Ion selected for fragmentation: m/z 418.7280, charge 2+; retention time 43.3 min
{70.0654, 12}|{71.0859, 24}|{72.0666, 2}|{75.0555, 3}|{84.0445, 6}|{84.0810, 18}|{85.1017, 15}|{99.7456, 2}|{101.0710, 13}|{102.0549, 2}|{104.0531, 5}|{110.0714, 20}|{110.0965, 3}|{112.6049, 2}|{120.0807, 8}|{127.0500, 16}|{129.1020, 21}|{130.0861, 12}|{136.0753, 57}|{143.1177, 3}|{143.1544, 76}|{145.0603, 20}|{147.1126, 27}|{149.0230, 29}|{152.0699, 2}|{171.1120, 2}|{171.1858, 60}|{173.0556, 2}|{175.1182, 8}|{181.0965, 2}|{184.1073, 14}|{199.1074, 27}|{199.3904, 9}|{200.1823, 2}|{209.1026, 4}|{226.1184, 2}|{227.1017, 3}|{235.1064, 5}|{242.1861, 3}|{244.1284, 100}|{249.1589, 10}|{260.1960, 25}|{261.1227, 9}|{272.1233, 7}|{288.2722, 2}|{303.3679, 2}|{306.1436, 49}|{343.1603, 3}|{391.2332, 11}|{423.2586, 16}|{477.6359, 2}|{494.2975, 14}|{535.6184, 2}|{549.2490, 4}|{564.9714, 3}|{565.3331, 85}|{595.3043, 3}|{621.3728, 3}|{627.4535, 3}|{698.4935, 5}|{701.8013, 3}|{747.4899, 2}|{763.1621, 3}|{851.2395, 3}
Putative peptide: (+57.02)-DVAAYIK - probable, 85%
Molecular formula: C38H61N9O12
Calculated monoisotopic mass: 835.4440 Da
Precursor mass error: -3.0 ppm
Bonds covered: 6 of 6
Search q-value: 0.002
Measured neutral mass: 835.441 Da
Residues the ladder does not order: none
Explained peaks: 84.0810 immonium K-NH3; 129.1020 y1-H2O; 130.0861 y1-NH3; 136.0753 immonium Y; 143.1177 int. VA-CO; 145.0603 a1; 147.1126 y1; 171.1120 int. VA; 173.0556 b1; 235.1064 int. AY; 242.1861 y2-H2O; 244.1284 a2; 260.1960 y2; 272.1233 b2; 306.1436 int. AAY; 343.1603 b3; 423.2586 y3; 494.2975 y4; 565.3331 y5

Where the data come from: Derived from Schistosoma mansoni. The sample: material: esophageal fragment of adult worm; time: adult, 45 days after mouse infection. Peptides were produced with trypsin as the protease. The data come from Q Exactive HF.